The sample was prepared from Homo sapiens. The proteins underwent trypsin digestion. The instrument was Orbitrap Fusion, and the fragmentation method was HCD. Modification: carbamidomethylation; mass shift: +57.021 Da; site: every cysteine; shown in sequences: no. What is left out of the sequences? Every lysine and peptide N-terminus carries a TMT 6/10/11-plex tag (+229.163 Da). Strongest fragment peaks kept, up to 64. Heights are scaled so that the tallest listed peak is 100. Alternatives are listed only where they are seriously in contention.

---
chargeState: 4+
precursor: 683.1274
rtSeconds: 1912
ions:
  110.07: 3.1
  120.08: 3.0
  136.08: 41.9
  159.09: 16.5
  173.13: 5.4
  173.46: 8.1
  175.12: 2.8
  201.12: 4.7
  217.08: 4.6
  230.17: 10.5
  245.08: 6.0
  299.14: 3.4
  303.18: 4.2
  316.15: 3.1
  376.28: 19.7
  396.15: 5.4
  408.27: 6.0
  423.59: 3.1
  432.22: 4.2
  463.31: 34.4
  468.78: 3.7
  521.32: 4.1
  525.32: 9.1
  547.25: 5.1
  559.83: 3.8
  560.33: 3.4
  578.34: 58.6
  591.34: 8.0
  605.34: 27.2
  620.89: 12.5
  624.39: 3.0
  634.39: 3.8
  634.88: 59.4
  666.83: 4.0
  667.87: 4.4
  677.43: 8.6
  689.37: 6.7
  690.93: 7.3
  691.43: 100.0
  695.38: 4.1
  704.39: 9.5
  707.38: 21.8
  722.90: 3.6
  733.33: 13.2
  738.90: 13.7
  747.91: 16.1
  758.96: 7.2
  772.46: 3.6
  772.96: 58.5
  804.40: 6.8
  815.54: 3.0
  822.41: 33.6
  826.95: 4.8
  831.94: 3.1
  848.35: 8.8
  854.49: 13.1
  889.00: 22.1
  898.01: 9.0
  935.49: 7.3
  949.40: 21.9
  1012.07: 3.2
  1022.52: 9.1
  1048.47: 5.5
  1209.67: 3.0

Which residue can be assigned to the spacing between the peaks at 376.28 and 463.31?
The spacing of 87.03 matches serine (S), whose residue mass is 87.03.

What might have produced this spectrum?
DLKPENLLYYSLDEDSK (confidence 99%)

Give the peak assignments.
376.28 (y_1 +K), 463.31 (y_2 +S), 578.34 (y_3 +D), 707.38 (y_4 +E), 822.41 (y_5 +D), 935.49 (y_6 +L), 1022.52 (y_7 +S), 815.54 (b_3 +DLK), 408.27 (b_3^2+), 521.32 (b_5^2+ +PE), 634.88 (b_7^2+ +NL), 691.43 (b_8^2+ +L), 772.96 (b_9^2+ +Y), 854.49 (b_10^2+ +Y), 898.01 (b_11^2+ +S), 1012.07 (b_13^2+ +LD), 560.33 (y_3-18), 689.37 (y_4-18), 804.40 (y_5-18), 889.00 (b_11-18^2+), 173.13 (int. SL-28), 201.12 (int. SL), 217.08 (int. DE-28), 245.08 (int. DE), 316.15 (int. SLD), 136.08 (imm. Y), 230.17 (whole tag)

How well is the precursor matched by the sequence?
The calculated value is m/z 683.1268, and the resulting error is +0.9 ppm.

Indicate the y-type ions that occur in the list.
y1, y2, y3, y4, y5, y6 and y7.

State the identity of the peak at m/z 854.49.
m/z: 854.49 | Ion: b_10^2+ | Description: the first 10 residues (DLKPENLLYY), charge 2+